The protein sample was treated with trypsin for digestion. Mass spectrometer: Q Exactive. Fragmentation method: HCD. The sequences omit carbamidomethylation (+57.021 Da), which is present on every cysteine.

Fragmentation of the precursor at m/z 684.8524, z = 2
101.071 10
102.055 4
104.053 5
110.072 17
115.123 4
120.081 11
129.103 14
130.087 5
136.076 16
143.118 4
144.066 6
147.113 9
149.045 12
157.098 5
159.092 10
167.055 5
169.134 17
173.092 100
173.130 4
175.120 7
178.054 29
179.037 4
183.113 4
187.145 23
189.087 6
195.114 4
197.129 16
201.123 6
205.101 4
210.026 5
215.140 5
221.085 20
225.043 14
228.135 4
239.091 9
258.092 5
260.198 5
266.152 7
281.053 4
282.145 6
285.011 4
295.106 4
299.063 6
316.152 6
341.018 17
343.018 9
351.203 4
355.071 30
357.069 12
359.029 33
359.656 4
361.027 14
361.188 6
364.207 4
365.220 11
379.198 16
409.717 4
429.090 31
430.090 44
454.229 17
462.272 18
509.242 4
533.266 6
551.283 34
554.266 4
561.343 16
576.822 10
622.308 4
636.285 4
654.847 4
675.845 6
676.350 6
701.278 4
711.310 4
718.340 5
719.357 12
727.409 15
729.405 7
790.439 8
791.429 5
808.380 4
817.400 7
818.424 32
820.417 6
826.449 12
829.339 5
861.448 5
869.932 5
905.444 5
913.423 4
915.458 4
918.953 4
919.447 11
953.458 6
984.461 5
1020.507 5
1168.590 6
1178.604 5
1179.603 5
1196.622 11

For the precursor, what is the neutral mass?
Evaluating 2 × (m/z − 1.00728) gives 1367.690 Da.

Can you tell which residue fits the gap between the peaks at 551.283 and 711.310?
A gap of 160.027 fits cysteine (C) with carbamidomethylation, residue mass 160.031.

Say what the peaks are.
y2 +PG = 173.092, y5 +PPS = 454.229, y6 +P = 551.283, y7 +C = 711.310, b2 +VP = 197.129, b4 +PA = 365.220, b5 +P = 462.272, b6 +V = 561.343, b8 +PC = 818.424, b12 = 1196.622, y6-H2O = 533.266, b12-H2O = 1178.604, a2 = 169.134, precursor-H2O++ = 675.845, precursor-NH3++ = 676.350, int(PPA) = 266.152, int(PPS) = 282.145, int(PPPS) = 379.198, int(PCPPPS) = 636.285, b12-H2O 13C = 1179.603

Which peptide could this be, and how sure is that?
VPPAPVPCPPPSPG
Confidence: near certain

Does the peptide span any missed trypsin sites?
Zero missed sites.